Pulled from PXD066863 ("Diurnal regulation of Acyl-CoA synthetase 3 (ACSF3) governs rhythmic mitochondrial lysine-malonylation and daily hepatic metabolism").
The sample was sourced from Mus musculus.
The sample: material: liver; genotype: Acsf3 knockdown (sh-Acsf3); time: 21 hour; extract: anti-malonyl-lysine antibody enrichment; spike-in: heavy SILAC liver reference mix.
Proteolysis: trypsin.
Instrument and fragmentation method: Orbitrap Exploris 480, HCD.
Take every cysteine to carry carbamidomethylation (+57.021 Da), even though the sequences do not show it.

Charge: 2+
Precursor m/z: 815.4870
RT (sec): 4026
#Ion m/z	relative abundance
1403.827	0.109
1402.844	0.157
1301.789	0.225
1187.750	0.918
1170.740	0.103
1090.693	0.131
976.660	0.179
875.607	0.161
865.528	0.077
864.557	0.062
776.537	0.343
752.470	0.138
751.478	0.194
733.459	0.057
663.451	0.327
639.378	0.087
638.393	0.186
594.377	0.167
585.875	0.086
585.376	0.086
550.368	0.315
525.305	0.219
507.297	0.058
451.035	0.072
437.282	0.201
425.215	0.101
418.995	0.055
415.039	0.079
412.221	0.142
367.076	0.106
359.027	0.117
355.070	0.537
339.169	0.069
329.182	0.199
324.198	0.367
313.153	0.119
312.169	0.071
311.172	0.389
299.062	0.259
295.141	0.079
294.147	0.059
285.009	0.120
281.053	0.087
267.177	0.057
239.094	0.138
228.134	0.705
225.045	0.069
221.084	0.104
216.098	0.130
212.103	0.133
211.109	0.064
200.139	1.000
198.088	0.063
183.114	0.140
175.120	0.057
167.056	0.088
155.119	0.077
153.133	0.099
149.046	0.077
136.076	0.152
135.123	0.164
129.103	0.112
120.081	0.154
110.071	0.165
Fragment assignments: 153.133 = y1, 267.177 = y2, 324.198 = y3, 437.282 = y4, 550.368 = y5, 663.451 = y6, 776.537 = y7, 875.607 = y8, 976.660 = y9, 1090.693 = y10, 1187.750 = y11, 594.377 = y11^2, 1301.789 = y12, 1402.844 = y13, 228.134 = b2, 329.182 = b3, 135.123 = y1-H2O, 585.376 = y11-H2O^2, 211.109 = b2-NH3, 311.172 = b3-H2O, 425.215 = b4-H2O, 200.139 = a2, 198.088 = int(TN-H2O), 212.103 = int(NP), 216.098 = int(TN), 295.141 = int(TNP-H2O), 313.153 = int(TNP), 412.221 = int(PNTV), 525.305 = int(PNTVI), 585.875 = y11-H2O^2+i
Candidate sequences:
- NLTNPNTVIILIGNK[+6.0201] - firm
Modified residues: a heavy SILAC label on K15; Calculated monoisotopic mass: 1628.9557 Da; Explained intensity: 65%; Protein: Ras-related protein Rab-14 (Rab14, Q91V41); Measured neutral mass: 1628.959 Da